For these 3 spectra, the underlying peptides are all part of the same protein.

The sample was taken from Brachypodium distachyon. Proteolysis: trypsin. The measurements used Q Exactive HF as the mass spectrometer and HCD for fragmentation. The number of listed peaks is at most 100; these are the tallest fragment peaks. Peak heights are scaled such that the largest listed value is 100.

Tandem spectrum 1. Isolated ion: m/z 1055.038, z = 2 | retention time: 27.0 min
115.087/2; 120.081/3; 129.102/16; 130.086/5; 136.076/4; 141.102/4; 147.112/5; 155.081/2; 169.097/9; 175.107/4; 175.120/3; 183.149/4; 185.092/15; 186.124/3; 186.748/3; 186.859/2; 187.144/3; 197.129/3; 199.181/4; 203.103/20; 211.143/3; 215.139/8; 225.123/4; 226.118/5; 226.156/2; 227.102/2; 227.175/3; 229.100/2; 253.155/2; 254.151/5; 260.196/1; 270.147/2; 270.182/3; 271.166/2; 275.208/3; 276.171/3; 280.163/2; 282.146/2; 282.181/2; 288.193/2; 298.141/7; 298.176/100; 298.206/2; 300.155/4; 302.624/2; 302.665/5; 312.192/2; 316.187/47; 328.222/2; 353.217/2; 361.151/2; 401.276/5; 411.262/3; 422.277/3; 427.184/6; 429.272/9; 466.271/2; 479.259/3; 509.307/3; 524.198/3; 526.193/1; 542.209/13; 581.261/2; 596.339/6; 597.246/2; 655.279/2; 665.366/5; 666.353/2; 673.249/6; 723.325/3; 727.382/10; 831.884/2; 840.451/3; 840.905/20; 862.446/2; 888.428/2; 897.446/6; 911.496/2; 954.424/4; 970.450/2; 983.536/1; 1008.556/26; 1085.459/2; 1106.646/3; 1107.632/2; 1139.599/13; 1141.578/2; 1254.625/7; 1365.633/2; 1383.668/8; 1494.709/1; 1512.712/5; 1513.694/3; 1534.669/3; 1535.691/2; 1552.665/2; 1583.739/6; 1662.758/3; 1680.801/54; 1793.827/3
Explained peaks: 120.081 [F immonium], 129.102 [y1-H2O], 130.086 [y1-NH3], 141.102 [internal PA-CO], 147.112 [y1], 169.097 [internal PA], 175.107 [a2], 183.149 [internal LP-CO], 185.092 [b2-H2O], 187.144 [internal TI-CO], 197.129 [internal TI-H2O], 199.181 [internal IL-CO], 203.103 [b2], 211.143 [internal LP], 215.139 [internal TI], 227.175 [internal IL], 229.100 [internal MP], 275.208 [y2], 276.171 [internal FK], 282.181 [internal LPA], 288.193 [a3], 298.141 [internal PAE], 298.176 [b3-H2O], 316.187 [b3], 328.222 [internal TIL], 401.276 [a4], 411.262 [b4-H2O], 422.277 [y3], 427.184 [internal PAEE], 429.272 [b4], 509.307 [y4], 542.209 [internal PAEED], 596.339 [y5], 673.249 [internal PAEEDM], 727.382 [y6], 840.905 [y15(2+)], 897.446 [y16(2+)], 911.496 [y8], 1008.556 [y9], 1139.599 [y10], 1254.625 [y11], 1383.668 [y12], 1494.709 [y13-H2O], 1512.712 [y13], 1583.739 [y14], 1680.801 [y15]
Sequence: TTILPAEEDMPAIMSSFKK (prob. 0.99)

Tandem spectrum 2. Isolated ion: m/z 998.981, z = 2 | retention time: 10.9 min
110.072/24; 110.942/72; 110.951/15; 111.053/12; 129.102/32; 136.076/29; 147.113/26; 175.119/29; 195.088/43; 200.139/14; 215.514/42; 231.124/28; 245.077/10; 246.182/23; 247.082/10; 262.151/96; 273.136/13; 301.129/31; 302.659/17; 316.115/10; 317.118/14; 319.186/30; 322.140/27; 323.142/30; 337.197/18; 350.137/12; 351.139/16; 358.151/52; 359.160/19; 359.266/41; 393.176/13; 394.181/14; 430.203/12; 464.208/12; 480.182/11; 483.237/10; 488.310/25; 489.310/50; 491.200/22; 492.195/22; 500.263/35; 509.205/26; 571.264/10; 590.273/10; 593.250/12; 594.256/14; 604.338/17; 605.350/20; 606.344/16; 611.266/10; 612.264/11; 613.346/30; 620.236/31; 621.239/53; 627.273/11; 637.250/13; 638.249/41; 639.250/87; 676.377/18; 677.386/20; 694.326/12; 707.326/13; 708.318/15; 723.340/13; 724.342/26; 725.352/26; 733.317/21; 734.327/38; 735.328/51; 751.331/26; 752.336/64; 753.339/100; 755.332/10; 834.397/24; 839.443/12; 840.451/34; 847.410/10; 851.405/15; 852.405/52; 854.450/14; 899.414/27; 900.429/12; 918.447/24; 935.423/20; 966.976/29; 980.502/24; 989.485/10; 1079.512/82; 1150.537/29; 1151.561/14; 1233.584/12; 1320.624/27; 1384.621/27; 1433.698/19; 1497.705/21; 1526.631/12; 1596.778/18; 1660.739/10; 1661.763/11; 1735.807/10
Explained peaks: 110.072 [H immonium], 136.076 [Y immonium], 175.119 [y1], 200.139 [b2], 262.151 [y2], 319.186 [b3-H2O], 322.140 [internal AYS], 337.197 [b3], 464.208 [y4], 483.237 [b4-NH3], 500.263 [b4], 613.346 [b5], 627.273 [y5], 755.332 [y7], 847.410 [b7], 851.405 [y8-NH3], 854.450 [b8-CH4SO], 899.414 [y17(2+)], 900.429 [b8-H2O], 918.447 [b8], 966.976 [p-CH4SO(2+)], 1079.512 [y11], 1150.537 [y12], 1233.584 [y13-CH4SO], 1320.624 [y14-CH4SO], 1384.621 [y14], 1433.698 [y15-CH4SO], 1497.705 [y15], 1660.739 [y16], 1735.807 [b17]
Sequence: AKHYLSM(ox)APGGLGAYSDSR (prob. 0.99)

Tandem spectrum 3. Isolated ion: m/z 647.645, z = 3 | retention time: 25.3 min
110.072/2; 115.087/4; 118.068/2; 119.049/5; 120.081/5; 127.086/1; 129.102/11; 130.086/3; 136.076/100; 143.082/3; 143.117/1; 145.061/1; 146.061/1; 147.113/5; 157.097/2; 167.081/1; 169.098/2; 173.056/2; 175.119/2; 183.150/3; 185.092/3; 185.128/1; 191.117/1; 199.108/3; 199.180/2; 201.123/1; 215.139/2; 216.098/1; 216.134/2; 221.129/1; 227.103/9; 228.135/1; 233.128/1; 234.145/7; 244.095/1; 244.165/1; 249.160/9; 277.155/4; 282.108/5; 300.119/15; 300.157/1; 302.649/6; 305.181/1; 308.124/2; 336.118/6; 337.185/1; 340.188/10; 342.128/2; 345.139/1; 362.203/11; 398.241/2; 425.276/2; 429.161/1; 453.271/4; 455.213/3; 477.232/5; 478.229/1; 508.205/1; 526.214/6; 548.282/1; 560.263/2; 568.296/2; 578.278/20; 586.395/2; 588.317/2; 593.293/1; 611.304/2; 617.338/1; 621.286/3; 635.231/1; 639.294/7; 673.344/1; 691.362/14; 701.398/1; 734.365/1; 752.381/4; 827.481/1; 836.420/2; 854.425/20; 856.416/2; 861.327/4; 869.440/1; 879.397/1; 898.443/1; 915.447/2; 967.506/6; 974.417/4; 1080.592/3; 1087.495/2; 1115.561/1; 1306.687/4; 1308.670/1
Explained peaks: 129.102 [y1-H2O], 130.086 [y1-NH3], 136.076 [Y immonium], 145.061 [a2], 147.113 [y1], 157.097 [internal PS-CO], 167.081 [internal PS-H2O], 173.056 [b2], 185.092 [internal PS], 199.108 [internal PE-CO], 215.139 [internal LT], 216.098 [internal GAS], 216.134 [y2-H2O], 227.103 [internal PE], 234.145 [y2], 244.095 [internal DGA], 249.160 [internal IY-CO], 277.155 [internal IY], 282.108 [internal PSD-H2O], 300.119 [internal PSD], 305.181 [y3], 308.124 [a3], 336.118 [b3], 340.188 [internal PEL], 342.128 [internal DPE], 345.139 [internal TDGA], 362.203 [y4], 429.161 [internal SDPE], 453.271 [internal PELI], 455.213 [internal DPEL], 477.232 [y5], 526.214 [internal PSDPE], 560.263 [y6-H2O], 578.278 [y6], 635.231 [b6], 639.294 [internal PSDPEL], 691.362 [y7], 836.420 [y8-H2O], 854.425 [y8], 861.327 [b8], 967.506 [y9], 974.417 [b9], 1080.592 [y10], 1087.495 [b10], 1306.687 [y12]
Sequence: DGYPSDPELIYLTDGASK (prob. 0.99)

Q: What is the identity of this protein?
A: Alanine aminotransferase 2 (BRADI_1g59220v3, A0A2K2DSF5).

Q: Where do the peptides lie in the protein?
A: AKHYLSMAPGGLGAYSDSR (89-107), DGYPSDPELIYLTDGASK (124-141), TTILPAEEDMPAIMSSFKK (445-463).

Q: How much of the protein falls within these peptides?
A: Covered residues: 56/478 (12%).